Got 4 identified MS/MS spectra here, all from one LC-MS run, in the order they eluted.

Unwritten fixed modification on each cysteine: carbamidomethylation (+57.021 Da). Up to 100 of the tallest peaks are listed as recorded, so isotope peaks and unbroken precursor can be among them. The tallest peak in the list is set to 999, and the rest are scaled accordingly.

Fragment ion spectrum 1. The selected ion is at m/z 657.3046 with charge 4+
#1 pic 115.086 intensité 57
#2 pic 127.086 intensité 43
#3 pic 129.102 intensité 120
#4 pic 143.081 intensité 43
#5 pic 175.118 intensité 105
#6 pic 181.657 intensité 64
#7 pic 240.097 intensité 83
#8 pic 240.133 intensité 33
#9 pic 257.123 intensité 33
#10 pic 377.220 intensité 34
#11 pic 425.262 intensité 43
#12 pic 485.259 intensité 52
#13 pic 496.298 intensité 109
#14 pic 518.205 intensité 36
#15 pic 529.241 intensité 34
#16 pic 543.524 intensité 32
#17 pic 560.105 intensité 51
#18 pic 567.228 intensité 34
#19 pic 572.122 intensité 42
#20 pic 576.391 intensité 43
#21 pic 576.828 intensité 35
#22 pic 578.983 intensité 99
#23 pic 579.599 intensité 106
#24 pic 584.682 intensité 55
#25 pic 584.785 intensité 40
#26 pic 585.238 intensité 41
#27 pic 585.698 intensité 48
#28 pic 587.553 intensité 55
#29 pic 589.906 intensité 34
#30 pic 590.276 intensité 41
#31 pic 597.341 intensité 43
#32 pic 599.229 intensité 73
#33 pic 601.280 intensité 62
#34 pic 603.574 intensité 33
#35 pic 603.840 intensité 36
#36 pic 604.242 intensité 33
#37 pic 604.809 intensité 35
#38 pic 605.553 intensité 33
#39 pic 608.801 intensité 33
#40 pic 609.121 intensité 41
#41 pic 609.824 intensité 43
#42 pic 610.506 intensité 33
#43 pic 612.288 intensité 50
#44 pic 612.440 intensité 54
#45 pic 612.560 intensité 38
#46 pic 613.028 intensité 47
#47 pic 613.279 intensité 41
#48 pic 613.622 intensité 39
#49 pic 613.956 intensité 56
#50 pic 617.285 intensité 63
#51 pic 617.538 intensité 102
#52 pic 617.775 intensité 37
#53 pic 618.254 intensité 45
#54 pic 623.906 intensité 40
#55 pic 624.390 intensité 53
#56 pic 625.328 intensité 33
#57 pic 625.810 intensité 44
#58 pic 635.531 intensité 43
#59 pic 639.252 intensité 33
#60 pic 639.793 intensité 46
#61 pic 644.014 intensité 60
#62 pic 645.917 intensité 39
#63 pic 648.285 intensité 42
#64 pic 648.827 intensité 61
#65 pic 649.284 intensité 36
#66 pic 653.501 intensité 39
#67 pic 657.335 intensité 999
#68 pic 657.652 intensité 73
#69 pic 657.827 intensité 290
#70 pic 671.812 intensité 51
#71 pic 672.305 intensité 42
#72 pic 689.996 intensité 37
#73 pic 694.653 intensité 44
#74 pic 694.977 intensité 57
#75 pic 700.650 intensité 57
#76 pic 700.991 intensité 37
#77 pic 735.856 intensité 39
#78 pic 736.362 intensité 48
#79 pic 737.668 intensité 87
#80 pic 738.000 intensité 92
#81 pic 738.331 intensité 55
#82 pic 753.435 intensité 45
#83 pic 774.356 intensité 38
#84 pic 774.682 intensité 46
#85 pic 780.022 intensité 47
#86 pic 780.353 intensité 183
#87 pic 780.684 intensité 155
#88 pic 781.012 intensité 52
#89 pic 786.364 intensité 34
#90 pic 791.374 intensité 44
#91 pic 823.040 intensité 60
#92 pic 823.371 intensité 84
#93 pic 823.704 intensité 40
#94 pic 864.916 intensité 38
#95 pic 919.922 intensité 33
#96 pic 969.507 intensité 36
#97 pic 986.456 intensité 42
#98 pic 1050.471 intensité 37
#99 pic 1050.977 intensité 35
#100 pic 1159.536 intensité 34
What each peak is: [(175.12, "y1"), (425.26, "y3"), (496.30, "y4"), (624.39, "y5"), (753.44, "y6"), (377.22, "y6 2+"), (969.51, "y8"), (485.26, "y8 2+"), (671.81, "y11 2+"), (735.86, "y12 2+"), (1050.47, "y17 2+"), (700.65, "y17 3+"), (143.08, "b2"), (791.37, "y13-NH3 2+"), (919.92, "y15-NH3 2+"), (115.09, "a2"), (700.99, "y17 3+ 13C"), (736.36, "y12 2+ 13C"), (1050.98, "y17 2+ 13C")]
Call: AAQQQEDQEQKDEESEEKALHR
ID confidence: 99%
Theoretical neutral mass: 2625.1903 Da
Precursor mass error: -0.4 ppm
Protein match: Immunoglobulin-binding protein 1 (Igbp1, Q61249)

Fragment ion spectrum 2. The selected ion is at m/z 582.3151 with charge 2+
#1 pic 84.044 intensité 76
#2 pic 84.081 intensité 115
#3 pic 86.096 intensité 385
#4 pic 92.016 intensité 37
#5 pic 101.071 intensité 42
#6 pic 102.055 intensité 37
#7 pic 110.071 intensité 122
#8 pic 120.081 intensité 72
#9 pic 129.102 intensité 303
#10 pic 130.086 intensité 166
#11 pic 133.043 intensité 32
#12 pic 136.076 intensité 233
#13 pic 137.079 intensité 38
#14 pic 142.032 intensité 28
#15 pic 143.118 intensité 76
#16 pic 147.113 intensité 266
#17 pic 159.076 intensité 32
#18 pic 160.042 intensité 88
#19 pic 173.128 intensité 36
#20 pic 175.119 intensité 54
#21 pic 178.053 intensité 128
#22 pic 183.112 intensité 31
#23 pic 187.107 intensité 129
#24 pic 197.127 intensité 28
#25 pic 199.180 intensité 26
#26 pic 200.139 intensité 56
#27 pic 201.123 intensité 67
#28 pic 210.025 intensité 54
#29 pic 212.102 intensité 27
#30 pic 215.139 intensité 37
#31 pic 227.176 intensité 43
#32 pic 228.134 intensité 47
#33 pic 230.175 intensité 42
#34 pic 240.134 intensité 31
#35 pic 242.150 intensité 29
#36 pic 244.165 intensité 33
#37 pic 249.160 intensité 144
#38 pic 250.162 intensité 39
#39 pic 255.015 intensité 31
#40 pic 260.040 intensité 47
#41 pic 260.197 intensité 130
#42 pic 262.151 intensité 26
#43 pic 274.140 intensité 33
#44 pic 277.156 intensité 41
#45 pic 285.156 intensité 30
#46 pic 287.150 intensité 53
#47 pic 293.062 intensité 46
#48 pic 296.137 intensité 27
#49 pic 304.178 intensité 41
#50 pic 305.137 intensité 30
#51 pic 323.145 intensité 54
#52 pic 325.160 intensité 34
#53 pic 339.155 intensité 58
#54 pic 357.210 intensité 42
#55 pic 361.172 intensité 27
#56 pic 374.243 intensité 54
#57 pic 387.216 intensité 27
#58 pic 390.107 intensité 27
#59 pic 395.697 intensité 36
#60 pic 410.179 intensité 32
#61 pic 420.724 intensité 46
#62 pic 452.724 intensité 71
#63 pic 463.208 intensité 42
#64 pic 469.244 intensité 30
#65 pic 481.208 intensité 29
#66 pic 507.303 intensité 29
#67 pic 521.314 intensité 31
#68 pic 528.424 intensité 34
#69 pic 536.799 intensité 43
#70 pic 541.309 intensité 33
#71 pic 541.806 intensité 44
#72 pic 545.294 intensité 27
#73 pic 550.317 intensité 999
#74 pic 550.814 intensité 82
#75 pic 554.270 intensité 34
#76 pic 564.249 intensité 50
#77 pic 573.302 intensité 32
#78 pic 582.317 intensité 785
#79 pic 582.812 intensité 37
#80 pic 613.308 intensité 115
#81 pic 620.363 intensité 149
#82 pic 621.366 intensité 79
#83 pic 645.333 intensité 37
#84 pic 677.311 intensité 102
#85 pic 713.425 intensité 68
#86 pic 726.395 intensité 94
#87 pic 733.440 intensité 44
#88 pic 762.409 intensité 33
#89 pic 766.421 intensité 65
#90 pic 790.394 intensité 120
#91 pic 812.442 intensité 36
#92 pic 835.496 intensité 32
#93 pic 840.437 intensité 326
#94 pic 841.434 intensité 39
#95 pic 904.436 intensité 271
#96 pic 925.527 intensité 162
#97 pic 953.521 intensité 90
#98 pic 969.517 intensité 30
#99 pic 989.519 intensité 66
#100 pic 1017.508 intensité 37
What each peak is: [(147.11, "y1"), (260.20, "y2"), (374.24, "y3"), (244.17, "y4 2+"), (713.43, "y6"), (357.21, "y6 2+"), (304.18, "b2"), (677.31, "b5"), (339.16, "b5 2+"), (790.39, "b6"), (395.70, "b6 2+"), (904.44, "b7"), (452.72, "b7 2+"), (1017.51, "b8"), (129.10, "y1-H2O"), (130.09, "y1-NH3"), (287.15, "b2-NH3"), (387.22, "b3-CH4SO"), (613.31, "b5-CH4SO"), (726.40, "b6-CH4SO"), (840.44, "b7-CH4SO"), (953.52, "b8-CH4SO"), (989.52, "a8"), (550.32, "parent-CH4SO 2+"), (573.30, "parent-H2O 2+"), (582.32, "parent 2+"), (84.04, "immonium E-H2O"), (84.08, "immonium K-NH3"), (86.10, "immonium L/I"), (102.06, "immonium E"), (120.08, "immonium F"), (550.81, "parent-CH4SO 2+ 13C"), (841.43, "b7-CH4SO 13C")]
Call: FRM(ox)PEINIK
ID confidence: 99%
Theoretical neutral mass: 1162.6169 Da
Precursor mass error: -1.0 ppm
Protein match: AHNAK nucleoprotein (Ahnak, E9Q616)

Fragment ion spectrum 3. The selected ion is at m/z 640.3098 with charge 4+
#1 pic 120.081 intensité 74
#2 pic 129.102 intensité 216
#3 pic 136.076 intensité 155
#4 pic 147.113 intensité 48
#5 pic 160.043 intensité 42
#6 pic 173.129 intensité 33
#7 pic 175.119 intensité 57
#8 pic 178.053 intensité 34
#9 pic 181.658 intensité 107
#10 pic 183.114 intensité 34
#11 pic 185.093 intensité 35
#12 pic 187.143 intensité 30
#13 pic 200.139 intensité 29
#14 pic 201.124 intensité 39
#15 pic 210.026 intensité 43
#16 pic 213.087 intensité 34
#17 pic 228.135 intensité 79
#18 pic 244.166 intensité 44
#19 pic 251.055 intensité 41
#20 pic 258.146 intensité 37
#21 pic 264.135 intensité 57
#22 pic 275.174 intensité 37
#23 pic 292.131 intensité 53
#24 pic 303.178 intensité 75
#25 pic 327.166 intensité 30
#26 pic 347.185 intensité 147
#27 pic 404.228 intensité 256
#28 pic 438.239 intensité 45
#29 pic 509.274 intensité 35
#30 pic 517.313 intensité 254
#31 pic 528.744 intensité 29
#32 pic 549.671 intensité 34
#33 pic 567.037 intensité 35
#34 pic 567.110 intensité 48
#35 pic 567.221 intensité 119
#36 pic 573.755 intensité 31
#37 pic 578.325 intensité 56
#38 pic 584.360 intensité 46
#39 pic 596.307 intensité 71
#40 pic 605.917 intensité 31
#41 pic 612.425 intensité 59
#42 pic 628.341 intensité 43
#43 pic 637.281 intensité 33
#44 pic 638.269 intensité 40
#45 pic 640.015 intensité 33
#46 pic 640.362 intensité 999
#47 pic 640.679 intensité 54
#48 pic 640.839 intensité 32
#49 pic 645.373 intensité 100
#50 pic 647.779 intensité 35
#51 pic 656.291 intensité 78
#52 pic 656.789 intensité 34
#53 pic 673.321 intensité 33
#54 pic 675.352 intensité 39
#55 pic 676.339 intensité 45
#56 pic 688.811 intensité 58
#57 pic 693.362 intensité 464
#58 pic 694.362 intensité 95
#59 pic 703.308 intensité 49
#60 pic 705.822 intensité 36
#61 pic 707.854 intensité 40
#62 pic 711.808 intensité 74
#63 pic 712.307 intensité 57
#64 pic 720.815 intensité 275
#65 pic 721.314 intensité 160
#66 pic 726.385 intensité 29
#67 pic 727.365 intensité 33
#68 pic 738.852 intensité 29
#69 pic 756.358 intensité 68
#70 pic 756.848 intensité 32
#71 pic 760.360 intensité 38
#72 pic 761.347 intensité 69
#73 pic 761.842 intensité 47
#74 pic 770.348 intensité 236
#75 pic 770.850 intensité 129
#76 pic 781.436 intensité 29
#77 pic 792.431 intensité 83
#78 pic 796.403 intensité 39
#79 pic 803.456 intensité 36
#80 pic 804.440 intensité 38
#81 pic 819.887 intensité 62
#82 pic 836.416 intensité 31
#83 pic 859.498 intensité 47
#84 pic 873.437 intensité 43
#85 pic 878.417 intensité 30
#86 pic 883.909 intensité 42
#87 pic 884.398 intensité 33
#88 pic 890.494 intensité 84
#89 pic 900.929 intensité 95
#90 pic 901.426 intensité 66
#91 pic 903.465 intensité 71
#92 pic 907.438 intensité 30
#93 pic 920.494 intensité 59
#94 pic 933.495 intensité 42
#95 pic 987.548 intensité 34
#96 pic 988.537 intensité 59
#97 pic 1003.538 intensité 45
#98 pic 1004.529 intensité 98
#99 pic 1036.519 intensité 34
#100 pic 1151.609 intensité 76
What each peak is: [(147.11, "y1"), (275.17, "y2"), (438.24, "y3"), (509.27, "y4"), (596.31, "y5"), (693.36, "y6"), (347.19, "y6 2+"), (792.43, "y7"), (920.49, "y8"), (656.29, "b11 2+"), (720.82, "b12 2+"), (770.35, "b13 2+"), (819.89, "b14 2+"), (883.91, "b15 2+"), (129.10, "y1-H2O"), (258.15, "y2-NH3"), (675.35, "y6-H2O"), (676.34, "y6-NH3"), (903.47, "y8-NH3"), (647.78, "b11-NH3 2+"), (711.81, "b12-H2O 2+"), (761.35, "b13-H2O 2+"), (120.08, "immonium F"), (136.08, "immonium Y"), (656.79, "b11 2+ 13C"), (694.36, "y6 13C"), (712.31, "b12-H2O 2+ 13C"), (721.31, "b12 2+ 13C"), (761.84, "b13-H2O 2+ 13C"), (770.85, "b13 2+ 13C")]
Call: DRM(ox)DKNASTFEEVVQVPSAYQK
ID confidence: 99%
Theoretical neutral mass: 2557.2119 Da
Precursor mass error: -0.7 ppm
Protein match: Src substrate cortactin (Cttn, Q60598)

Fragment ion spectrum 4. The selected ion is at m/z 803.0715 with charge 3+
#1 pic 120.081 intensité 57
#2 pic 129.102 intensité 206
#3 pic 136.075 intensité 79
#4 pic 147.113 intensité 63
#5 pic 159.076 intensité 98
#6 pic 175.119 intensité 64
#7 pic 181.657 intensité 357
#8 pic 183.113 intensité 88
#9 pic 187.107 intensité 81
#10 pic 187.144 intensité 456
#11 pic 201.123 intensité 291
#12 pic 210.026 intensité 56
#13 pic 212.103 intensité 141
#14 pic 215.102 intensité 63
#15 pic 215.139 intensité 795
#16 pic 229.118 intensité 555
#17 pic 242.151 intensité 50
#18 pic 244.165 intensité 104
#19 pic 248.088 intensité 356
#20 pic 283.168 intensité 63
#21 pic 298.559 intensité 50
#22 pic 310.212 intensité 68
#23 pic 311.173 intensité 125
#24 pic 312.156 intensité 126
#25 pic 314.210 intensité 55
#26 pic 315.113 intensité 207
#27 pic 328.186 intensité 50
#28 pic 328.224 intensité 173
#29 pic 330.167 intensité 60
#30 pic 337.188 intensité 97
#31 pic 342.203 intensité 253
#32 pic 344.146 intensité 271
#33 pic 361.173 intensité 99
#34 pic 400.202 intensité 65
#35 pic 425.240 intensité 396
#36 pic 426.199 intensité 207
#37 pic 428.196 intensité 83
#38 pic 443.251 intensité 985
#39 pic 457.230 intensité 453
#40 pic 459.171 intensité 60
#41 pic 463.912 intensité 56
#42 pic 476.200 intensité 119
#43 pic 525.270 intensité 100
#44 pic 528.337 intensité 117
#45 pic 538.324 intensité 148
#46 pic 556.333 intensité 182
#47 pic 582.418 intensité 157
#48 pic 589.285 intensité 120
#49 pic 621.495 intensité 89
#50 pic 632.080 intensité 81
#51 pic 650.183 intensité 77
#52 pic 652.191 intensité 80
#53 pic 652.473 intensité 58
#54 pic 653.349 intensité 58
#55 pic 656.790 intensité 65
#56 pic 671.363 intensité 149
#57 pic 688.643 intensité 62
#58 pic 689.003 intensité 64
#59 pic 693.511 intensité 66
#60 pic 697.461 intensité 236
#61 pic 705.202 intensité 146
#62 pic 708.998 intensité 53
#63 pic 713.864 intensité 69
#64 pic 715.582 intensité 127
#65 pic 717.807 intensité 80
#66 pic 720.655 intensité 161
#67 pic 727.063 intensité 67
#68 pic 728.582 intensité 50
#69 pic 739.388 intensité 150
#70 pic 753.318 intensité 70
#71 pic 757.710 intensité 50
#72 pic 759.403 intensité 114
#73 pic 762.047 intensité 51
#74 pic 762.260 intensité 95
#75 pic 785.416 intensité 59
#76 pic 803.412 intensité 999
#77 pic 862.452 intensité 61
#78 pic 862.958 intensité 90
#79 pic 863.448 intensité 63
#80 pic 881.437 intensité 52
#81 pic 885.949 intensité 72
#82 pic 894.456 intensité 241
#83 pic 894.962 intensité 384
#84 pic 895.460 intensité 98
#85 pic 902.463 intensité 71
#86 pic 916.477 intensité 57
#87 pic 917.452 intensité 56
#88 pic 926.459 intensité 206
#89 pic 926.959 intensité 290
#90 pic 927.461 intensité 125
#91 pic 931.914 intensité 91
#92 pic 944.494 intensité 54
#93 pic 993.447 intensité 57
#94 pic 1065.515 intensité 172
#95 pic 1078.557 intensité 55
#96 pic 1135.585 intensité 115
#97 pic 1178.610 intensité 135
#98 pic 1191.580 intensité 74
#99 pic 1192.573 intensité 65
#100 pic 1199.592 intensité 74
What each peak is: [(147.11, "y1"), (244.17, "y2"), (916.48, "y7"), (1199.59, "y10"), (713.86, "y12 2+"), (926.46, "y16 2+"), (229.12, "b2"), (342.20, "b3"), (457.23, "b4"), (653.35, "b6"), (129.10, "y1-H2O"), (739.39, "y6-CH4SO"), (894.46, "y16-CH4SO 2+"), (917.45, "y16-H2O 2+"), (1191.58, "b11-NH3"), (201.12, "a2"), (314.21, "a3"), (894.96, "y16-CH4SO 2+ 13C"), (895.46, "y16-CH4SO 2+ 13C2"), (926.96, "y16 2+ 13C"), (927.46, "y16 2+ 13C2"), (1192.57, "b11-NH3 13C")]
Call: LDIDVPNVDVQGPELHM(ox)KM(ox)PK
ID confidence: 99%
Theoretical neutral mass: 2406.1923 Da
Precursor mass error: +0.1 ppm
Protein match: AHNAK nucleoprotein (Ahnak, E9Q616)

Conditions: The origin of the sample is Mus musculus. Conditions of this sample: material: keratinocytes; genotype: Cre-inducible TurboID-MAP3K1 transgenic. The protein sample was treated with trypsin for digestion. For these measurements the instrument was Orbitrap Eclipse and fragmentation was done by HCD.